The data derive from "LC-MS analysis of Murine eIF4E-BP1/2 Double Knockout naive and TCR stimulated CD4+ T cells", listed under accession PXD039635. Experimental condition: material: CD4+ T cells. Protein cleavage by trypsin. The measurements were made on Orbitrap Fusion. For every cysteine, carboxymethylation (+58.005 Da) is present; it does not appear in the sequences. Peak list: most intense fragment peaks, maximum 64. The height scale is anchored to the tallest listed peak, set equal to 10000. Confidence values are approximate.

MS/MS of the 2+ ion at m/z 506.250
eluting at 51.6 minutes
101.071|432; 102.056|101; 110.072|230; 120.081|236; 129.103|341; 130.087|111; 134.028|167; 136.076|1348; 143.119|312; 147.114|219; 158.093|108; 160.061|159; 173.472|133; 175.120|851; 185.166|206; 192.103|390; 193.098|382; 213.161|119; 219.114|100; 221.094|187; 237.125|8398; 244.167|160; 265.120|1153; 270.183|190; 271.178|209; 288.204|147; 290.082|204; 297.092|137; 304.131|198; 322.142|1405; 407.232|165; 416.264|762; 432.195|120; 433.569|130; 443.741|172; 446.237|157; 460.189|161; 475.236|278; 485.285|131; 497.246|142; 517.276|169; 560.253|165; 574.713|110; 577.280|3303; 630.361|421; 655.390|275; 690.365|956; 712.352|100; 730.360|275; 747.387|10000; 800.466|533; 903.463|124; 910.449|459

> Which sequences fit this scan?
TYGICGAIR 99%

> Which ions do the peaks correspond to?
ion	m/z
imm Y	136.076
y1-NH3	158.093
y1	175.120
int(YG-CO)	193.098
int(YG)	221.094
a2	237.125
b2	265.120
y2-NH3	271.178
y2	288.204
int(CGA)	290.082
b3-H2O	304.131
b3	322.142
y4	416.264
precursor-H2O²⁺	497.246
y5-NH3	560.253
y5	577.280
y6	690.365
y7-NH3	730.360
y7	747.387
y8	910.449

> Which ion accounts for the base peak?
That's y7 at m/z 747.387, in other words the last 7 residues (GICGAIR), charge 1+.